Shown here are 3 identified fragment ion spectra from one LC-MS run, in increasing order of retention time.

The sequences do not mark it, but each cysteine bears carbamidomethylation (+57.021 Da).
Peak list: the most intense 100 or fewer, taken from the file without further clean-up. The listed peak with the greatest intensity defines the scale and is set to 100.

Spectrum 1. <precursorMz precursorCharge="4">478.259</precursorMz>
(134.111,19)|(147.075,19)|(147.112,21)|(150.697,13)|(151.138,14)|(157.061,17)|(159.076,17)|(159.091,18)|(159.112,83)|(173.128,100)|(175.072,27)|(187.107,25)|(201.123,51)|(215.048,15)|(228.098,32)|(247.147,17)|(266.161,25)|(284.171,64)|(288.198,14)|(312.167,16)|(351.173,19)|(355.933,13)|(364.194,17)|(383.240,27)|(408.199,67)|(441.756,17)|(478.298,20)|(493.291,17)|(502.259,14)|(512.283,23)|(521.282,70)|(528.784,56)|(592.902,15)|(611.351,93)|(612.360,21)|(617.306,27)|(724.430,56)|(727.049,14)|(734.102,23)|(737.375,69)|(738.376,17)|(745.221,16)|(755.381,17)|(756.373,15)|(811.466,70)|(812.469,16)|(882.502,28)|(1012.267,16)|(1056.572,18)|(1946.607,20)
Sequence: NVHGIFSVSSASLVEVHK
Match confidence: 0.99
Modified residues: none | From protein: Heat shock 70 kDa protein 4 (HSPA4, P34932)
Ion assignments: int(SS-CO) at 147.075; y1 at 147.112; int(SS-H2O) at 157.061; int(SA) at 159.076; int(SV-CO) at 159.112; int(SL-CO) at 173.128; int(SS) at 175.072; int(SV) at 187.107; int(SL) at 201.123; y2-H2O at 266.161; y2 at 284.171; b3 at 351.173; y3 at 383.240; b4 at 408.199; y8(2+) at 441.756; a5 at 493.291; y4 at 512.283; b5 at 521.282; y10(2+) at 528.784; y5 at 611.351; y6 at 724.430; b7-H2O at 737.375; b7-H2O+i at 738.376; b7 at 755.381; y7 at 811.466; y7+i at 812.469; y8 at 882.502; y10 at 1056.572

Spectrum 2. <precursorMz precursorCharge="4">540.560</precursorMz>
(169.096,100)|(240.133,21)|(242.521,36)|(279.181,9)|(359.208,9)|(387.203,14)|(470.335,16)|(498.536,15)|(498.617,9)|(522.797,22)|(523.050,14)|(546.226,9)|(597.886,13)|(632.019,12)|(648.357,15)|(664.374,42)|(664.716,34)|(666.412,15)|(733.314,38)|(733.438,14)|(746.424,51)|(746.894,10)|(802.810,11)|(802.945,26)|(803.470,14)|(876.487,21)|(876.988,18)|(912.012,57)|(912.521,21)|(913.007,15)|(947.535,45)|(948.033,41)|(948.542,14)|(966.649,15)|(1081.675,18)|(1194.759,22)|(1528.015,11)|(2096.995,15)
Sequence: APPAAFLCHLDNLLRPLLK
Match confidence: 0.99
Modified residues: only the fixed ones | From protein: Non-homologous end-joining factor 1 (NHEJ1, Q9H9Q4)
Ion assignments: b2 at 169.096; int(PAA) at 240.133; int(PAAF) at 387.203; y4 at 470.335; y17(4+) at 498.536; y18(4+) at 522.797; y18(4+)+i at 523.050; y10(2+) at 597.886; y16(3+) at 632.019; y17(3+) at 664.374; y11(2+) at 666.412; y12(2+) at 746.424; y14(2+) at 876.487; y14(2+)+i at 876.988; y15(2+) at 912.012; y15(2+)+i at 912.521; y16(2+) at 947.535; y16(2+)+i at 948.033; y16(2+)+2i at 948.542; y8 at 966.649; y9 at 1081.675; y10 at 1194.759

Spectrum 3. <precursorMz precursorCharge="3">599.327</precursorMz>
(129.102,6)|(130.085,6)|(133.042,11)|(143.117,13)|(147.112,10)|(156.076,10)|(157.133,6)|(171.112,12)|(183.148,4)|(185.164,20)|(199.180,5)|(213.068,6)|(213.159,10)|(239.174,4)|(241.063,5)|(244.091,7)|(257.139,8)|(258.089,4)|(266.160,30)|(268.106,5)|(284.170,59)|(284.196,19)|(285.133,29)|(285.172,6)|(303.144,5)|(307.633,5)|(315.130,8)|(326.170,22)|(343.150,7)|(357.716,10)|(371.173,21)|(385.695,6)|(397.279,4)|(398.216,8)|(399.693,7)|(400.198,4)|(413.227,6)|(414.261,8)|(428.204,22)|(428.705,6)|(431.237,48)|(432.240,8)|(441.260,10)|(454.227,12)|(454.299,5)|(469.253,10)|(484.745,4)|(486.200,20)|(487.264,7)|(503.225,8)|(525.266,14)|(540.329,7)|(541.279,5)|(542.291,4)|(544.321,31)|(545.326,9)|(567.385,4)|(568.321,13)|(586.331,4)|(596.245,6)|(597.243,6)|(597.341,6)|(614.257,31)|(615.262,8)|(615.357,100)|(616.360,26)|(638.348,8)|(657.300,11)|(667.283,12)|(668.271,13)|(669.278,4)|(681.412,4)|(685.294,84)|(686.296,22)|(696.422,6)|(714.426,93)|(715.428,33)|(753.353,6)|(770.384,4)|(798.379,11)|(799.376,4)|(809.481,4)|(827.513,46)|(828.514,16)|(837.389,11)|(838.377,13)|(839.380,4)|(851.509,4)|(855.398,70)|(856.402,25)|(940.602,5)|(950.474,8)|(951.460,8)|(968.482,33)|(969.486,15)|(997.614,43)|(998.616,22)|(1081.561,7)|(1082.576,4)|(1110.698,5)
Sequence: CPLDQAIGLLVAIFHK selected as M+1
Match confidence: 0.90
Modified residues: only the fixed ones | From protein: Protein S100-A6 (S100A6, P06703)
Ion assignments: y1-H2O at 129.102; y1-NH3 at 130.085; a1 at 133.042; int(IG-CO) at 143.117; y1 at 147.112; int(IG) at 171.112; int(LV-CO) at 185.164; int(LV) at 213.159; int(DQ) at 244.091; int(FH-CO) at 257.139; b2 at 258.089; y2-H2O at 266.160; y2 at 284.170; int(IGL) at 284.196; int(FH) at 285.133; y2+i at 285.172; int(DQA) at 315.130; int(PLD) at 326.170; y6(2+) at 357.716; b3 at 371.173; int(IGLL) at 397.279; int(IFH) at 398.216; y3-H2O at 413.227; y7(2+) at 414.261; y3 at 431.237; y3+i at 432.240; int(PLDQ) at 454.227; int(AIFH) at 469.253; b4 at 486.200; int(PLDQA) at 525.266; y4 at 544.321; y4+i at 545.326; b5-H2O at 596.245; b5 at 614.257; b5+i at 615.262; y5 at 615.357; y5+i at 616.360; int(PLDQAI) at 638.348; a6 at 657.300; b6-H2O at 667.283; b6-NH3 at 668.271; b6-NH3+i at 669.278; b6 at 685.294; b6+i at 686.296; y6 at 714.426; y6+i at 715.428; a7 at 770.384; b7 at 798.379; b7+i at 799.376; y7 at 827.513; y7+i at 828.514; b8-H2O at 837.389; b8-NH3 at 838.377; b8-NH3+i at 839.380; b8 at 855.398; b8+i at 856.402; y8 at 940.602; b9-H2O at 950.474; b9-NH3 at 951.460; b9 at 968.482; b9+i at 969.486; y9 at 997.614; y9+i at 998.616; b10 at 1081.561; y10 at 1110.698

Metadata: Material from Homo sapiens was analysed. How were the ions fragmented? By HCD.